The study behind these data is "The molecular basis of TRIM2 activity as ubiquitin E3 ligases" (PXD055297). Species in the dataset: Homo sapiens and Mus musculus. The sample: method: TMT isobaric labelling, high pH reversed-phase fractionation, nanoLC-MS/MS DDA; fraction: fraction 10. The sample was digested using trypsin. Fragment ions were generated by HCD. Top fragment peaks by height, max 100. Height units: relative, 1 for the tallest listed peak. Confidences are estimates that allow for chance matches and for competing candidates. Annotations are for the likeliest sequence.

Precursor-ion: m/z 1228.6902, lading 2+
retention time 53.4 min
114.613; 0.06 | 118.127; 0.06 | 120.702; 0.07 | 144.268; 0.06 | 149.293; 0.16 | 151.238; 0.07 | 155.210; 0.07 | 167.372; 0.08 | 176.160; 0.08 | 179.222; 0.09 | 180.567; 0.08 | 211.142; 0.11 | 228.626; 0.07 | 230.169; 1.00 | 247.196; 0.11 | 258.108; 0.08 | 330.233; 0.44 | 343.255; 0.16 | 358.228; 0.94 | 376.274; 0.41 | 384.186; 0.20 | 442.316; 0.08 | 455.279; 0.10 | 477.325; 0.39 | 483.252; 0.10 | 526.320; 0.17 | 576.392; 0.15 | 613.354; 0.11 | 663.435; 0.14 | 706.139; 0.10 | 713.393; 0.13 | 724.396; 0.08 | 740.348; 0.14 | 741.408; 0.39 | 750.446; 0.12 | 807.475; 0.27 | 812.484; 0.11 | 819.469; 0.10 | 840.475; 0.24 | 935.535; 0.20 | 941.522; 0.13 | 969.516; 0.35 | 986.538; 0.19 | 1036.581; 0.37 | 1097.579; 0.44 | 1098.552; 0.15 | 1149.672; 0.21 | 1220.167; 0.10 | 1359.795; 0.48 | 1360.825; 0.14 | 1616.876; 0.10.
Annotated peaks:
ion	m/z
y1+ +K(+229.16)	376.274
y2+ +T	477.325
y3+ +V	576.392
y5+ +SS	750.446
y6+ +G	807.475
y7+ +Q	935.535
y8+ +T	1036.581
y9+ +I	1149.672
y11+ +PI	1359.795
b1+ +(+229.16)-Q	358.228
b2+ +P	455.279
b3+ +A	526.320
b4+ +S	613.354
b5+ +Q	741.408
b6+ +V	840.475
b7+ +E	969.516
b8+ +Q	1097.579
a1+	330.233
a6+	812.484
a7+	941.522
p-NH3++	1220.167
PI internal	211.142
EQ internal	258.108
PASQ internal	384.186
PASQV internal	483.252
whole tag	230.169
Top hit: (+229.16)-QPASQVEQPIITQGSSVTK(+229.16) (confident, 99%)
Mods: a TMT 6/10/11-plex tag on the N-terminus and a TMT 6/10/11-plex tag on K19; Chemical formula: C101[13C]8H184N26[15N]2O35; Monoisotopic mass: 2455.3688 Da; Explained intensity: 75%; Bonds covered: 16 of 18; Source protein: BRCA2-interacting transcriptional repressor EMSY (Emsy, Q8BMB0); Protein's organism: Mus musculus; Neutral mass: 2455.366 Da; Order taken from the database: P9-I10